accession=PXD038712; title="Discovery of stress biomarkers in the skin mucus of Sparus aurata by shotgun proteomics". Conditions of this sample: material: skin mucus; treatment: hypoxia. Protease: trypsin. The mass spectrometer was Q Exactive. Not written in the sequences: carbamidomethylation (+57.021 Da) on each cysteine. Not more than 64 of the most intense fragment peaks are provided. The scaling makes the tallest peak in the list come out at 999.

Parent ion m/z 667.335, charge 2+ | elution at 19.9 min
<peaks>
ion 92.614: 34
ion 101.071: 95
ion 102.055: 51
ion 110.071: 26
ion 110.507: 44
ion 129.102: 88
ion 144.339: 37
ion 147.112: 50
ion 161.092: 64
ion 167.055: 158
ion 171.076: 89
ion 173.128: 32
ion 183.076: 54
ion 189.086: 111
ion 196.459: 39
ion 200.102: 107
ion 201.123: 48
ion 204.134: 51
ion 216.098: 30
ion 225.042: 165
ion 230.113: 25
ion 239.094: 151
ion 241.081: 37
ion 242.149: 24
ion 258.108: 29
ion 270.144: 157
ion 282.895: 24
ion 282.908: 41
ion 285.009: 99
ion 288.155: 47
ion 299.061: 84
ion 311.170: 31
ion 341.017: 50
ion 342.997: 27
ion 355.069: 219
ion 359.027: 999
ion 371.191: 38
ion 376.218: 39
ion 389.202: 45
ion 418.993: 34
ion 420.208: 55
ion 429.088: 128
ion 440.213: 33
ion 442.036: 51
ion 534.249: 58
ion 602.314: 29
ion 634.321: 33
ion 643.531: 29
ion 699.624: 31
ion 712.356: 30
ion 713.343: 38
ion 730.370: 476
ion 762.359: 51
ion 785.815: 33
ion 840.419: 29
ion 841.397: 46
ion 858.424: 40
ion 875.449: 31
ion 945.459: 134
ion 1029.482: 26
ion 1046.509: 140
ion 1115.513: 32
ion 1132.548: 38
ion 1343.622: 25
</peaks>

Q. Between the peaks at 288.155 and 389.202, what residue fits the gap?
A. Gap 101.047: threonine (T), residue mass 101.048.

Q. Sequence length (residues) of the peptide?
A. Number of residues: 13.

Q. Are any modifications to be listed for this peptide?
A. No, nothing to report.

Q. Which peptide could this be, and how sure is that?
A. {"TSVTSQPVNSEGK": "secure, 99%"}

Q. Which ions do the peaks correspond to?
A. 101.071: imm(Q), 102.055: imm(E), 129.102: y1-H2O, 147.112: y1, 161.092: a2, 171.076: b2-H2O, 189.086: b2, 204.134: y2, 270.144: b3-H2O, 288.155: b3, 311.170: int(PVN), 371.191: b4-H2O, 389.202: b4, 420.208: y4, 534.249: y5, 712.356: y7-H2O, 713.343: y7-NH3, 730.370: y7, 840.419: y8-H2O, 841.397: y8-NH3, 858.424: y8, 945.459: y9, 1029.482: y10-NH3, 1046.509: y10